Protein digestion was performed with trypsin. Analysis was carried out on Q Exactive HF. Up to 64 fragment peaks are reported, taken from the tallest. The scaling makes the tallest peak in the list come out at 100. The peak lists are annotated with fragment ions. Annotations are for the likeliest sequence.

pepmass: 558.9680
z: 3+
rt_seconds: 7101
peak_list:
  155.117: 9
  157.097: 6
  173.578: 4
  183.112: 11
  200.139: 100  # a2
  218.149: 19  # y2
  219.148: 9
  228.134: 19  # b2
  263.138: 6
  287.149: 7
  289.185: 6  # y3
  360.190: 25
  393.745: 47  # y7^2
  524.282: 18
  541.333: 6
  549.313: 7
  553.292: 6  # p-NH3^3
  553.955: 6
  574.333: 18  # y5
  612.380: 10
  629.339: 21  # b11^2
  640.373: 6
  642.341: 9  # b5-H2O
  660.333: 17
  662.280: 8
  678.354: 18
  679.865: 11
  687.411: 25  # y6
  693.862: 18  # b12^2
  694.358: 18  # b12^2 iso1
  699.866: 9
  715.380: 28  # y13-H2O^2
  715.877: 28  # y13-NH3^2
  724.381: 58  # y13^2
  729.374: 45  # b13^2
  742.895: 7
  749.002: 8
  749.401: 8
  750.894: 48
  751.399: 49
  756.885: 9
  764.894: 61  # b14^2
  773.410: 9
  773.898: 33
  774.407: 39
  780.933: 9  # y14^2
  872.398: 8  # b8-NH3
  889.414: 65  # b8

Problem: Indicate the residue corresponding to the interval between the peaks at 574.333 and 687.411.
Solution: Between the peaks lies a gap of 113.078, matching leucine or isoleucine (L/I), for which the residue mass is 113.084.

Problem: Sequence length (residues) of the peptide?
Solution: Residue count: 15.

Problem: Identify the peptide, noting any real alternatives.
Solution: NLFREGGDVIREAAK [near certain]

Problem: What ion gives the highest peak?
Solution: m/z 200.139 corresponds to a2, i.e. the first 2 residues (NL), charge 1+, minus CO.

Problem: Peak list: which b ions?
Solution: b2, b8, b11, b12, b13 and b14.